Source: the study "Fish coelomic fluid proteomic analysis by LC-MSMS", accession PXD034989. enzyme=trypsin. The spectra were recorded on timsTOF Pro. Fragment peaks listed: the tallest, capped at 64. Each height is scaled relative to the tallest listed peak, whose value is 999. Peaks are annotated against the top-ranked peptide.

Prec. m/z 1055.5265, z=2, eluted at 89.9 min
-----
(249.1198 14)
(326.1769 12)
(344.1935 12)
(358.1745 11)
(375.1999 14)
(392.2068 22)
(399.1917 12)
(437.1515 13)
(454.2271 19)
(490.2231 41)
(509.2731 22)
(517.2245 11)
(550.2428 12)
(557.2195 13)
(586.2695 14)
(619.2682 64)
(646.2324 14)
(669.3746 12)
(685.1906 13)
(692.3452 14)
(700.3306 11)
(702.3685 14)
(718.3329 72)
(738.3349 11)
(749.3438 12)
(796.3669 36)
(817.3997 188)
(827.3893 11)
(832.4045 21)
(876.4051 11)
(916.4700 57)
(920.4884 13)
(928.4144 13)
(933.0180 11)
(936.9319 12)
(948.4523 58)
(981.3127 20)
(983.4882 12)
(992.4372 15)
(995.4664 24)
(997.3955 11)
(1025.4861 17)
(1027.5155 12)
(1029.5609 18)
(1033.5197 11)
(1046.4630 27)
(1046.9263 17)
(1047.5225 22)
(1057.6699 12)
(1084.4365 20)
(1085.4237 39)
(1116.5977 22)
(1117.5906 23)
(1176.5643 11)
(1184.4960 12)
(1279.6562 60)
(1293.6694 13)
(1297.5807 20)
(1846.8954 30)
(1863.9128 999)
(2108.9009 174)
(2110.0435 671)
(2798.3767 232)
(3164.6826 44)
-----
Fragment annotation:
* 344.1935 = b(3)
* 358.1745 = y(3)-NH3
* 375.1999 = y(3)
* 454.2271 = int. PLDQ
* 490.2231 = y(4)
* 619.2682 = y(5)
* 700.3306 = y(6)-H2O
* 718.3329 = y(6)
* 817.3997 = y(7)
* 827.3893 = y(14)++
* 916.4700 = y(8)
* 1029.5609 = y(9)
* 1116.5977 = y(10)
* 1176.5643 = b(10)-H2O
* 1279.6562 = y(11)
* 1293.6694 = b(11)
* 1846.8954 = y(16)-NH3
* 1863.9128 = y(16)
* 2110.0435 = prec
Assignment: FVPLDQMYSLVVVEDNNK
ID confidence: 99%
PTMs: none
Calculated monoisotopic mass: 2109.0452 Da
Precursor mass error: -3.2 ppm
Bonds covered: 12 of 17
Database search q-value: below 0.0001
Precursor neutral mass: 2109.038 Da